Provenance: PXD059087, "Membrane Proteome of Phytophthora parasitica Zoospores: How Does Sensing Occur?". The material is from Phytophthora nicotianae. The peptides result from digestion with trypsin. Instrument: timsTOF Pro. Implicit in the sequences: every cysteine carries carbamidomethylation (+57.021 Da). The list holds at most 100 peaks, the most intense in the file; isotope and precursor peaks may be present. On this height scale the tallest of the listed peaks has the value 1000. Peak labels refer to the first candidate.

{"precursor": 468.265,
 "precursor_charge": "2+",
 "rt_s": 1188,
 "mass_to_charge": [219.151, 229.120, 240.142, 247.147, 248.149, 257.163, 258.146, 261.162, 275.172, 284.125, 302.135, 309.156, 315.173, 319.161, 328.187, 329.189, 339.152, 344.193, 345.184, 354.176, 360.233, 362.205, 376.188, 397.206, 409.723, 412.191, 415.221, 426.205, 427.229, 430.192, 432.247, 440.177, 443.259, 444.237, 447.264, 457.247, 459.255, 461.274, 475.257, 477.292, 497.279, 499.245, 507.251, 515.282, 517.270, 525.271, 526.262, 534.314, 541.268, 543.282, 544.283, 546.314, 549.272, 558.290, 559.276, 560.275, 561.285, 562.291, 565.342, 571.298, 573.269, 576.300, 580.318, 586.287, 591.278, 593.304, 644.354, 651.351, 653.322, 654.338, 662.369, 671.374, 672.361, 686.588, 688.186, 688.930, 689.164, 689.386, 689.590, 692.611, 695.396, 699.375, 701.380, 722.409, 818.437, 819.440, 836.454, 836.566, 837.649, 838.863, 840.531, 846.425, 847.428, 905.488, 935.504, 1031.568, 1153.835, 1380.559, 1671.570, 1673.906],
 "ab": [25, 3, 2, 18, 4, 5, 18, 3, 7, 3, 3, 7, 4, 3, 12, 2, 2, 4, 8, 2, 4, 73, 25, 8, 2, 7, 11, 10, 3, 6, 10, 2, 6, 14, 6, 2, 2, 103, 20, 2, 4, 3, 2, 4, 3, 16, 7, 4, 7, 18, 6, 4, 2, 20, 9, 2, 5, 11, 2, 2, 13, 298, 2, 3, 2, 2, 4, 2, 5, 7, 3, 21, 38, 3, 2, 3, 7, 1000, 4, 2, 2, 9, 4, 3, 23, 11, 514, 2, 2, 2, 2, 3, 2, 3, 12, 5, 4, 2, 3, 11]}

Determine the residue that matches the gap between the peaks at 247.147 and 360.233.
Subtraction gives 113.086, which matches the residue mass of leucine or isoleucine (L/I) (113.084).

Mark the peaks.
219.151	a2
229.120	int. LD
247.147	b2
248.149	b2 13C
257.163	y2-H2O
258.146	y2-NH3
261.162	int. FL
275.172	y2
284.125	int. DVS-H2O
302.135	int. DVS
328.187	int. LDV
329.189	int. LDV 13C
344.193	y3-H2O
360.233	b3
362.205	y3
376.188	int. FLD
409.723	y7-H2O²⁺
415.221	int. LDVS
430.192	int. DVSQ
443.259	y4-H2O
447.264	a4
457.247	b4-H2O
461.274	y4
475.257	b4
558.290	y5-H2O
559.276	y5-NH3
560.275	y5-NH3 13C
576.300	y5
671.374	y6-H2O
672.361	y6-NH3
689.386	y6
818.437	y7-H2O
819.440	y7-H2O 13C
836.454	y7

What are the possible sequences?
{"VFLDVSQK": "99%"}

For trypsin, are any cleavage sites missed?
Zero.

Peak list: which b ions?
b2, b3 and b4.

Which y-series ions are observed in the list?
y2, y3, y4, y5, y6 and y7.